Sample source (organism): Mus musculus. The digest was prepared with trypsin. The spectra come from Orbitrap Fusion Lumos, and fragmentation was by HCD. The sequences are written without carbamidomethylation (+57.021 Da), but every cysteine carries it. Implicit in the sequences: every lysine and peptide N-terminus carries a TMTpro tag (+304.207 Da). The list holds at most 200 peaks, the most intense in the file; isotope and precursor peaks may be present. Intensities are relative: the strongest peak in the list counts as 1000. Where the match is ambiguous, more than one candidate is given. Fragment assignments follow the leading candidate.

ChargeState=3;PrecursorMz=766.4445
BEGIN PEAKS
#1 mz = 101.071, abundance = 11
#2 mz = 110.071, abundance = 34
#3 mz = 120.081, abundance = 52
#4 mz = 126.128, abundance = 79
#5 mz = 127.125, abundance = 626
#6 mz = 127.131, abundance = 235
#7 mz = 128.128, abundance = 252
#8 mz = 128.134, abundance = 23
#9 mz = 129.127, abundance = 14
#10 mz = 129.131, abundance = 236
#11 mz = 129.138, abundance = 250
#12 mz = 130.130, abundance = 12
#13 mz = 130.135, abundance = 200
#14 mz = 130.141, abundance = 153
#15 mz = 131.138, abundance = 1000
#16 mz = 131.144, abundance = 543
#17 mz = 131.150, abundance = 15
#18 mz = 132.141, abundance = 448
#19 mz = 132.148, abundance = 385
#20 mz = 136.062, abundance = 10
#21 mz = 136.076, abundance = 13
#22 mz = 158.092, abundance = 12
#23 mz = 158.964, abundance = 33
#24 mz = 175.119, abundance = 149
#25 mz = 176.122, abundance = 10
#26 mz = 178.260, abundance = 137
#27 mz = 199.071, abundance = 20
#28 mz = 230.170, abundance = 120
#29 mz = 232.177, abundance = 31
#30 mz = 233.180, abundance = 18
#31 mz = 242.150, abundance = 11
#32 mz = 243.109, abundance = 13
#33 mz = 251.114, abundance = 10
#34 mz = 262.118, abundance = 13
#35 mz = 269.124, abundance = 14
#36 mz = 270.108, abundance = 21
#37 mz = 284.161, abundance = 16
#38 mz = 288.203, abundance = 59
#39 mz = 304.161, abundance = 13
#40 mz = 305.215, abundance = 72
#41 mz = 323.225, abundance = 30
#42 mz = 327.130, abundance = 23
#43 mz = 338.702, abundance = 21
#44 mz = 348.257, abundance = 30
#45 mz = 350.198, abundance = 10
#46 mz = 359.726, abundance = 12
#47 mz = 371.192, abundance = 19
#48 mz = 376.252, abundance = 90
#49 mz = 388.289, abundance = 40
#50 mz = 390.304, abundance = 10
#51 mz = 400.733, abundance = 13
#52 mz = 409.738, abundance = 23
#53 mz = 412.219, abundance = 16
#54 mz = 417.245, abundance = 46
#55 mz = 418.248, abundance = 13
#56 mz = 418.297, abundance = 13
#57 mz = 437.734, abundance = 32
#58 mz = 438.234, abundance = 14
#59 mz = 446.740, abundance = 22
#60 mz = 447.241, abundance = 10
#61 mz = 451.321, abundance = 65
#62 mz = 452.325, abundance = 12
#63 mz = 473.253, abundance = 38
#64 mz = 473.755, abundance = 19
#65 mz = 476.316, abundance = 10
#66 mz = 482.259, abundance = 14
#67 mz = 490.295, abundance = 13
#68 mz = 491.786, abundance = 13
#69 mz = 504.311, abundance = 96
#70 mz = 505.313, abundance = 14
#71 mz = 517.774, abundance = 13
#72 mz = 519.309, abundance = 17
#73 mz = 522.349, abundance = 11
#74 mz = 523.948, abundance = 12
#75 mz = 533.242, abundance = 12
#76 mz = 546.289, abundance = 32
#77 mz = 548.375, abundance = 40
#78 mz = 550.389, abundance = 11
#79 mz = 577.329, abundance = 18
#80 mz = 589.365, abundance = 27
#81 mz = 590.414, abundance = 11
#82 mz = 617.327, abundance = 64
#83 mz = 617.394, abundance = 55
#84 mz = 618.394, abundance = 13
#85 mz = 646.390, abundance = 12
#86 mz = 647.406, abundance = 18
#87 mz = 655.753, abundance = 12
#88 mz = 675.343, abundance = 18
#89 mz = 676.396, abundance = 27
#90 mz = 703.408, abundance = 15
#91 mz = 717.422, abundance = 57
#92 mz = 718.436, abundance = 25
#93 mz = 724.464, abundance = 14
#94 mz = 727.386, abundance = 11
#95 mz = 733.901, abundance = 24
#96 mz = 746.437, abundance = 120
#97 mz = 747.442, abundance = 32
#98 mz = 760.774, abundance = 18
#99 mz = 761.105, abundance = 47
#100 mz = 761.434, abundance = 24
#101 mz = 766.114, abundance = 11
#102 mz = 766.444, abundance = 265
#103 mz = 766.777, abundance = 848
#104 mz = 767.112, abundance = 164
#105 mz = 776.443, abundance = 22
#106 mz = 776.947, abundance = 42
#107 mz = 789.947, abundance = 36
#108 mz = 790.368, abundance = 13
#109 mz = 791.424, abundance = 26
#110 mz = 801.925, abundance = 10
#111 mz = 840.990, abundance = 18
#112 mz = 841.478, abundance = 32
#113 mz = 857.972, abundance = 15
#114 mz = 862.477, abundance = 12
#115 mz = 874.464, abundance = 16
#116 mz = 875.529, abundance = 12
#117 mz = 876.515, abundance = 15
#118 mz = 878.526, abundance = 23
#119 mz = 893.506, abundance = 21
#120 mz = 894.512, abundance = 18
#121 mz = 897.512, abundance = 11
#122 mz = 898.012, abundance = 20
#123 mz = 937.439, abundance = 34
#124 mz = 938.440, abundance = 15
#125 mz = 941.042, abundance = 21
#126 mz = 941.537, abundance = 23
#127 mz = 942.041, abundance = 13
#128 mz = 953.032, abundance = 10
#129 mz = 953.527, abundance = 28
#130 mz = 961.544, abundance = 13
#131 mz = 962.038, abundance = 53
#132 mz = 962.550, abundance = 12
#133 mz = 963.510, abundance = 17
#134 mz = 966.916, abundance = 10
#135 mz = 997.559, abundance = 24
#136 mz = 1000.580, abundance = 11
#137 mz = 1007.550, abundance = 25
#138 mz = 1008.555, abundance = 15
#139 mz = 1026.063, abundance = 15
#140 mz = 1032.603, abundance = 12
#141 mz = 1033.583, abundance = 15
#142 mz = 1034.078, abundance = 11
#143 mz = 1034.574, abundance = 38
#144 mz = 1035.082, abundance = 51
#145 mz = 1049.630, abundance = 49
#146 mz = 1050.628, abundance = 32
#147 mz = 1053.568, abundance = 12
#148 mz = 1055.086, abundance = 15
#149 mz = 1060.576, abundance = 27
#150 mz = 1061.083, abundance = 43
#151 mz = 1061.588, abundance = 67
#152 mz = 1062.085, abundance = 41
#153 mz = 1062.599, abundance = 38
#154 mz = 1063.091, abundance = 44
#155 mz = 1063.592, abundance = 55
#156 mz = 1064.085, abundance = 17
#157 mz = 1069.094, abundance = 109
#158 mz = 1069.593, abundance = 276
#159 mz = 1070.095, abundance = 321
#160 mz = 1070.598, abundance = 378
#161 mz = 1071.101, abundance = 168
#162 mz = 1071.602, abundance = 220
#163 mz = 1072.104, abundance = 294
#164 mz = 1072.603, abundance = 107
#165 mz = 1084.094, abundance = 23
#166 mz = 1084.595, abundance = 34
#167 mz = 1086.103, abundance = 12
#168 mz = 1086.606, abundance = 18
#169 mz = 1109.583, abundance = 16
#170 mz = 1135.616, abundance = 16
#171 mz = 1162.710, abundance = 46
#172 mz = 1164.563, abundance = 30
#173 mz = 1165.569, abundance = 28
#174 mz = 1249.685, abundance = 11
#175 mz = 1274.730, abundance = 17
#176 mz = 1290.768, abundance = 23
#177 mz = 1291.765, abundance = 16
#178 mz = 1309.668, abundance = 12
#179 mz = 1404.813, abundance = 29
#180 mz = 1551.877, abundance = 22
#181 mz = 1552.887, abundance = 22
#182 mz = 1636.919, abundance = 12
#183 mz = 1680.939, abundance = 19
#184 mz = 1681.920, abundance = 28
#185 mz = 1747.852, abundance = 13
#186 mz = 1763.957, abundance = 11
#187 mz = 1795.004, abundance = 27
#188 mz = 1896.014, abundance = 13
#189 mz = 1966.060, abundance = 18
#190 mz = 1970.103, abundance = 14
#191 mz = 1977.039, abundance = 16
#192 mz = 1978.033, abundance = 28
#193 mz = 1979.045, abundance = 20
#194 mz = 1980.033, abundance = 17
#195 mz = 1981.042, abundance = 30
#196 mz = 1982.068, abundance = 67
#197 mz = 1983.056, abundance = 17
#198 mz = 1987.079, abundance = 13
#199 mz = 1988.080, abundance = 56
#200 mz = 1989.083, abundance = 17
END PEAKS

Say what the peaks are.
175.119: y1; 304.161: y2; 417.245: y3; 546.289: y4; 617.327: y5; 1049.630: y6; 1162.710: y7; 1290.768: y8; 1404.813: y9; 1551.877: y10; 776.443: y10^2; 1680.939: y11; 897.512: y12^2; 961.544: y13^2; 376.252: b1; 504.311: b2; 617.394: b3; 746.437: b4; 893.506: b5; 1007.550: b6; 1135.616: b7; 876.515: b10^2; 941.042: b11^2; 158.092: y1-NH3; 1032.603: y6-NH3; 953.032: y13-NH3^2; 348.257: a1; 476.316: a2; 760.774: prec-NH3^3; 766.444: prec^3; 371.192: internal QLE; 101.071: Imm-Q; 120.081: Imm-F; 305.215: cleaved tag; 126.128: tag reporter; 127.125: tag reporter; 127.131: tag reporter; 128.128: tag reporter; 128.134: tag reporter; 129.127: tag reporter; 129.131: tag reporter; 129.138: tag reporter; 130.130: tag reporter; 130.135: tag reporter; 130.141: tag reporter; 131.138: tag reporter; 131.144: tag reporter; 131.150: tag reporter; 132.141: tag reporter; 132.148: tag reporter; 176.122: y1 isotope; 418.248: y3 isotope; 505.313: b2 isotope; 618.394: b3 isotope; 747.442: b4 isotope; 761.105: prec-NH3^3 isotope; 761.434: prec-NH3^3 2nd isotope; 776.947: y10^2 isotope; 894.512: b5 isotope; 898.012: y12^2 isotope; 941.537: b11^2 isotope; 942.041: b11^2 2nd isotope; 1008.555: b6 isotope; 1050.628: y6 isotope; 1291.765: y8 isotope; 1552.887: y10 isotope

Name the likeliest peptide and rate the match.
AQLEFNQIKAEIER (very strong, 99%)

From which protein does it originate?
Myosin-6 (Myh6, Q02566), residues 1563 to 1576; the same sequence is also encoded elsewhere (other genes: 1).

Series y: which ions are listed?
y1, y2, y3, y4, y5, y6, y7, y8, y9, y10, y11, y12 and y13.

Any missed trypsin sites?
1, after K9.

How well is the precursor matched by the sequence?
The error is +3.5 ppm, given a calculated m/z of 766.4418.